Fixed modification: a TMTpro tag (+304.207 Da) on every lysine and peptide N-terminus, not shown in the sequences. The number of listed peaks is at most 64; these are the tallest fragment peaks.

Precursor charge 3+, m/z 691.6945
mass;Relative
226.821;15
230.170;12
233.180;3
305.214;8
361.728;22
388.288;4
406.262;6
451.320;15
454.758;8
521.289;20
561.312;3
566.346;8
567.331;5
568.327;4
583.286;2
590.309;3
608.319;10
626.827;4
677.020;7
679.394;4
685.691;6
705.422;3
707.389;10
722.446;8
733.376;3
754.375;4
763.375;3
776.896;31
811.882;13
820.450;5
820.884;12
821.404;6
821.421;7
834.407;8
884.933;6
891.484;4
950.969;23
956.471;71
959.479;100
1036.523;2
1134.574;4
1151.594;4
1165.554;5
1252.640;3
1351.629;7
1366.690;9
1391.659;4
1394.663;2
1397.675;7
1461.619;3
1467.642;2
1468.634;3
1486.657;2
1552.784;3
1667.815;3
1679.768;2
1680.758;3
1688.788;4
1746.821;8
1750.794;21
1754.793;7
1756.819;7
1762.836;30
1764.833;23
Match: TDSVNTNEADRDK
Assignment confidence: 99%
Alternative assignments: none
Modifications: only the fixed ones
Error: -0.7 ppm
Share of listed intensity explained: 37%
Cleavages seen: 11 of 12
Source protein: Putative exported protein (Bd3088, Q6MIR2)
Position in protein: 73-85
Measured neutral mass: 2072.062 Da
Stretches of unproven order: A9-D10
Identified fragments: 305.214 = intact tag, 361.728 = y3(2+), 406.262 = b1, 451.320 = y1, 454.758 = y5(2+), 521.289 = b2, 566.346 = y2, 590.309 = b3-H2O, 608.319 = b3, 626.827 = y8(2+), 679.394 = a4, 685.691 = parent-H2O(3+), 705.422 = y3-NH3, 707.389 = b4, 722.446 = y3, 733.376 = y10(2+), 754.375 = b11(2+), 776.896 = y11(2+), 811.882 = b12(2+), 820.450 = y4-NH3, 834.407 = y12(2+), 891.484 = y5-NH3, 1036.523 = b7, 1134.574 = y7-NH3, 1151.594 = y7, 1165.554 = b8, 1252.640 = y8, 1351.629 = b10, 1366.690 = y9, 1552.784 = y11, 1667.815 = y12

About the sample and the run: The sample was taken from Bdellovibrio bacteriovorus HD100. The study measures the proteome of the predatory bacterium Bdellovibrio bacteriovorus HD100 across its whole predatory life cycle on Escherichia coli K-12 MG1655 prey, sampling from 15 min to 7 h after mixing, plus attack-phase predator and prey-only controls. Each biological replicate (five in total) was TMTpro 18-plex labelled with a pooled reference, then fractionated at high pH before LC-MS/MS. Recorded for this sample: strain: HD100 and K-12 MG1655; material: cell pellet; genotype: wild type; medium: Ca/HEPES buffer. The peptides result from digestion with trypsin. The data come from Orbitrap Fusion Lumos.